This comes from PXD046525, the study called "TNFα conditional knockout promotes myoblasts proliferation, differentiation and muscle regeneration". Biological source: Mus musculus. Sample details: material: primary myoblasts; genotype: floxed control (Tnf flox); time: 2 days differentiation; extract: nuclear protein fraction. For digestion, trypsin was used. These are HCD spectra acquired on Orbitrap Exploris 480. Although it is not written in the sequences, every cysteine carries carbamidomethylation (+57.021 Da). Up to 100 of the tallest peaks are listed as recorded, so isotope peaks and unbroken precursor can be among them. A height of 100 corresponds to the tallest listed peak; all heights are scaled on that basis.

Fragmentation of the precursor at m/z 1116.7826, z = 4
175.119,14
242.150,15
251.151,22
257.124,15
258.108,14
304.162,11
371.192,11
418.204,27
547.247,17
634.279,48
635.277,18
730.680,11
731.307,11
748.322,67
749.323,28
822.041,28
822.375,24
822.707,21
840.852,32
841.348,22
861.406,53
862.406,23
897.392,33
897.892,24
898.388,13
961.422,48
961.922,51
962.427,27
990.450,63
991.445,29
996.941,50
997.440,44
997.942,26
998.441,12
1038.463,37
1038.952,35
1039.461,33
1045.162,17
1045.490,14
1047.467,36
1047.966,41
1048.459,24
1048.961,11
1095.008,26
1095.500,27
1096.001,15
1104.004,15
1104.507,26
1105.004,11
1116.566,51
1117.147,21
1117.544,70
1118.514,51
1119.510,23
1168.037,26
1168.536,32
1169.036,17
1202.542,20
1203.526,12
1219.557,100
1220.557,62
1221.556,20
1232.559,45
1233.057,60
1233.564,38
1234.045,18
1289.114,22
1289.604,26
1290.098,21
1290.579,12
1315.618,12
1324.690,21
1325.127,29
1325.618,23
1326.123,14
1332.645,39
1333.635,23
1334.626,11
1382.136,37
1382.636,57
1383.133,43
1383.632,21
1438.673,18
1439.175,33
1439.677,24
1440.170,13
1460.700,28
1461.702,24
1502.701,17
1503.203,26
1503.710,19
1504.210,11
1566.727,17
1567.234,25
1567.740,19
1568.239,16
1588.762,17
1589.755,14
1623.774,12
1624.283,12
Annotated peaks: y1+ (175.12), y2+ (304.16), y3+ (418.20), y4+ (547.25), y5+ (634.28), y6+ (748.32), y7+ (861.41), y8+ (990.45), y9+ (1118.51), y10+ (1219.56), y11+ (1332.65), y12+ (1460.70), y13+ (1588.76), b2+ (251.15), b14++ (840.85), b15++ (897.39), b16++ (961.42), b17++ (996.94), b18++ (1047.47), b19++ (1104.00), b20++ (1168.04), b21++ (1232.56), b21+++ (822.04), b24++ (1382.14), b25++ (1438.67), b26++ (1502.70), b27++ (1566.73), y10-NH3+ (1202.54), y11-NH3+ (1315.62), b18-H2O++ (1038.46), b18-NH3++ (1038.95), b19-H2O++ (1095.01), internal-LQ (242.15), internal-QQ (257.12), internal-QE (258.11), internal-ELQ (371.19), y5+ isotope (635.28), y6+ isotope (749.32), b21+++ isotope (822.38), b21+++ 2nd isotope (822.71), b14++ isotope (841.35), y7+ isotope (862.41), b15++ isotope (897.89), b15++ 2nd isotope (898.39), b16++ isotope (961.92), b16++ 2nd isotope (962.43), y8+ isotope (991.45), b17++ isotope (997.44), b17++ 2nd isotope (997.94), b17++ 3rd isotope (998.44), b18-NH3++ isotope (1039.46), b18++ isotope (1047.97), b18++ 2nd isotope (1048.46), b18++ 3rd isotope (1048.96), b19++ isotope (1104.51), b19++ 2nd isotope (1105.00), y9+ isotope (1119.51), b20++ isotope (1168.54), b20++ 2nd isotope (1169.04), y10+ isotope (1220.56), y10+ 2nd isotope (1221.56), b21++ isotope (1233.06), b21++ 2nd isotope (1233.56), b24++ isotope (1382.64), b24++ 2nd isotope (1383.13), b24++ 3rd isotope (1383.63), b25++ isotope (1439.18), b25++ 2nd isotope (1439.68), b25++ 3rd isotope (1440.17), y12+ isotope (1461.70), b26++ isotope (1503.20), b26++ 2nd isotope (1503.71), b26++ 3rd isotope (1504.21), b27++ isotope (1567.23), b27++ 2nd isotope (1567.74), b27++ 3rd isotope (1568.24), y13+ isotope (1589.76)
Proposed sequence: IHQMEENQHSTSEELQATLQELADLQQITQELNSENER
Conf.: 0.99
Molecular formula: C183H295N55O73S | Calculated monoisotopic mass: 4463.0783 Da | Explained intensity: 82% | Bonds covered: 23 of 37 | Protein: Cytospin-A (Specc1l, Q2KN98) | Location: 401-438 | Precursor neutral mass: 4463.101 Da | Residues the ladder does not order: I1-H2, Q3-E14, L22-D24